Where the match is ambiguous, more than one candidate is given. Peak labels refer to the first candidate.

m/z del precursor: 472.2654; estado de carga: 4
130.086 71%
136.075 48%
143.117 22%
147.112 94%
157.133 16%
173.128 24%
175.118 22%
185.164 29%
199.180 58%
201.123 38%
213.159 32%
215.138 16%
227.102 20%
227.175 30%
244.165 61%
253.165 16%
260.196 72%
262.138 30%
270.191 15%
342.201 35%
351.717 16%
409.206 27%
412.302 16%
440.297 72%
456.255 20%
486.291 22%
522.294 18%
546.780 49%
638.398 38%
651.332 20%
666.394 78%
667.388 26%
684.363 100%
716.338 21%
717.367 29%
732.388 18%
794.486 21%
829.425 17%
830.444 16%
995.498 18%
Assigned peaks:
147.112  y1 +K
262.138  y2 +N(+0.98)
409.206  y3 +F
522.294  y4 +L
651.332  y5 +E
995.498  y8 +SKQ(+0.98)
546.780  y9++ +P
270.191  b2 +LR
440.297  b4 +VA
666.394  b6 +PE
794.486  b7 +K
130.086  y1-NH3
253.165  b2-NH3
412.302  a4
638.398  a6
Candidate: LRVAPEKPSKQ(+0.98)ELFN(+0.98)K (95%)
Molecular formula: C85H140N22O26
Theoretical neutral mass: 1885.0309 Da
Matched intensity: 42%
Bonds covered: 10 of 15
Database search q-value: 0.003
Precursor neutral mass: 1885.032 Da
Order not fixed by the main ion series: L1-R2, V3-A4, P5-E6, S9-Q11

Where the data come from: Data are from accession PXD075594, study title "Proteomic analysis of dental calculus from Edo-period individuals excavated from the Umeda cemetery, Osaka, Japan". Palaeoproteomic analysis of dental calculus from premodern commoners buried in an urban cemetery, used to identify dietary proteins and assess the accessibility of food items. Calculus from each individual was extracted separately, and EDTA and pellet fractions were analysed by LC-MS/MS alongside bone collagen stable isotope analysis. Protease: trypsin. Which instrument and fragmentation? Q Exactive Plus and HCD.